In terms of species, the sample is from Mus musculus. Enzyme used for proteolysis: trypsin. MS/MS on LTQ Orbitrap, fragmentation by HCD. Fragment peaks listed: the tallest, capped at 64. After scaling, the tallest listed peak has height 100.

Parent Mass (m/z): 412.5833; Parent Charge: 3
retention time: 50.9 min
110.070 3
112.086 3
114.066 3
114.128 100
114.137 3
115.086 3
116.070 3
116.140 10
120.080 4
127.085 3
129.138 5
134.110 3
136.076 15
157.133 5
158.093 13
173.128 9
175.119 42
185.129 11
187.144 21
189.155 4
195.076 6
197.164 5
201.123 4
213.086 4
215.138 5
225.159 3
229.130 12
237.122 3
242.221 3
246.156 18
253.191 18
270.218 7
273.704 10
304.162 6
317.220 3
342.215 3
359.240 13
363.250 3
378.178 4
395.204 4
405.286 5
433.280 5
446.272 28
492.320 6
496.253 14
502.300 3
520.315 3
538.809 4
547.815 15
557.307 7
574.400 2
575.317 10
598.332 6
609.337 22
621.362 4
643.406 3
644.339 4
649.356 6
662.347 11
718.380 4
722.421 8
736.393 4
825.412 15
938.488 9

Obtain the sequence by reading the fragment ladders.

In neutral form, the 3+ precursor at m/z 412.5833 has a mass of 1234.728 Da.

y series, reading in from the C-terminus, initial value water plus a proton (19.018):
y1 175.119: +156.101 = R
y2 246.156: +71.037 = A
y3 359.240: +113.084 = L/I
y4 446.272: +87.032 = S
y5 575.317: +129.045 = E
y6 662.347: +87.030 = S
y7 825.412: +163.065 = Y
y8 938.488: +113.076 = L/I
From the end of the y ladder to the whole peptide (MH+): 297.25 = an open gap

That gives <gap 297.25>LYSESLAR; these steps do not settle the rest. L is written for L/I.

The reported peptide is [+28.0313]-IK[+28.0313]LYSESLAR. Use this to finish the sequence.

[+28.0313]-IK[+28.0313] weighs 297.242, for the gap of 297.25.
The peptide's calculated mass is 1234.729 Da.

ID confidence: 90%
Peak identities:
112.086 → Imm-R-NH3
114.128 → a1
136.076 → Imm-Y
157.133 → int LA-CO
158.093 → y1-NH3
173.128 → int SL-CO
175.119 → y1
185.129 → int LA
197.164 → b3-H2O 2+
201.123 → int SL
229.130 → y2-NH3
242.221 → int K[+28.0313]L-CO
246.156 → y2
270.218 → int K[+28.0313]L
342.215 → y3-NH3
359.240 → y3
433.280 → int K[+28.0313]LY
446.272 → y4
520.315 → int K[+28.0313]LYS
538.809 → y9-H2O 2+
547.815 → y9 2+
557.307 → y5-H2O
574.400 → b4
575.317 → y5
644.339 → y6-H2O
662.347 → y6
825.412 → y7
938.488 → y8